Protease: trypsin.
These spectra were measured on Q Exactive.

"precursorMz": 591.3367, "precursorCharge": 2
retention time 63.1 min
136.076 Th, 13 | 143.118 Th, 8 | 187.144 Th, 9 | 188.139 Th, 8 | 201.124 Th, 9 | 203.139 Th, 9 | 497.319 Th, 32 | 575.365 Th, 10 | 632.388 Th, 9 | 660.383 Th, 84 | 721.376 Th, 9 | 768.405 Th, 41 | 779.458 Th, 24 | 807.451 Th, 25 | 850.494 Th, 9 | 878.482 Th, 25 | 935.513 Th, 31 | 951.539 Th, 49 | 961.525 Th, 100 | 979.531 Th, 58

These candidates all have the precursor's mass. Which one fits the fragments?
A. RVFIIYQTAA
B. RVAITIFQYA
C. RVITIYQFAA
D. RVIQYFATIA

Option D: RVIQYFATIA. Tally of matched b and y ions: 0 for A, 0 for B, 0 for C and 6 for D.

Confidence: very high
Peak identities: 136.076 [imm. Y] | 203.139 [y2] | 497.319 [b4] | 632.388 [a5] | 660.383 [b5] | 779.458 [a6] | 807.451 [b6] | 850.494 [a7] | 878.482 [b7] | 951.539 [a8] | 961.525 [b8-H2O] | 979.531 [b8]